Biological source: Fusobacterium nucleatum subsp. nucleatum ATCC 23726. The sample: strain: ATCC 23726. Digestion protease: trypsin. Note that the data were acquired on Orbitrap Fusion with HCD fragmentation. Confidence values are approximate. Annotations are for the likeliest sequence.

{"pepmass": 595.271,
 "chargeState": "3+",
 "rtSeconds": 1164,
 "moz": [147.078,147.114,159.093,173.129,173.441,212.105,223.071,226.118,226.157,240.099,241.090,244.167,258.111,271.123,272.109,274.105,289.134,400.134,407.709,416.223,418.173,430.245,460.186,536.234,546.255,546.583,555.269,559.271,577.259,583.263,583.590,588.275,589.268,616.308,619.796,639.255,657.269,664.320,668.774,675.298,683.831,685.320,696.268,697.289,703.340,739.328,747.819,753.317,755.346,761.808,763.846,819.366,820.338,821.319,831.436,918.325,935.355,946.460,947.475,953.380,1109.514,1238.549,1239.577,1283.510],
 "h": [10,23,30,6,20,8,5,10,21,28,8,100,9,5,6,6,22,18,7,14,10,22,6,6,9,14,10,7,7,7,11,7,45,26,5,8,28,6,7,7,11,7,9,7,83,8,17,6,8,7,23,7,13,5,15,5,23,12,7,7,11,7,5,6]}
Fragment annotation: y1+ at 147.114, y2+ at 244.167, y3+ at 430.245, y5+ at 616.308, y6+ at 703.340, y7+ at 831.436, y7++ at 416.223, y8+ at 946.460, y9+ at 1109.514, y9++ at 555.269, y10+ at 1238.549, y10++ at 619.796, y11++ at 683.831, y12++ at 763.846, b2+ at 258.111, b7+ at 953.380, y6-H2O+ at 685.320, y7-NH3++ at 407.709, y9-H2O++ at 546.255, y12-NH3++ at 755.346, y13-NH3++ at 819.366, b2-H2O+ at 240.099, b3-H2O+ at 400.134, b5-H2O+ at 657.269, b6-H2O+ at 820.338, b6-NH3+ at 821.319, b7-H2O+ at 935.355, b11-H2O++ at 668.774, b12-H2O++ at 761.808, precursor-H2O+++ at 589.268, internal SGE at 274.105, internal C(+57.02)K at 289.134, internal C(+57.02)KE at 418.173, internal SGEW at 460.186, internal KEYD at 536.234, imm(W) at 159.093
Candidate: EQC(+57.02)KEYDKSGEWPK (confidence 99%)
Calculated monoisotopic mass: 1782.7883 Da
Intensity explained: 73%
Source protein: Acyl-CoA dehydrogenase, C-terminal domain protein (acdA, D5REL3)
Protein positions: 26-39
Taxon: Fusobacterium nucleatum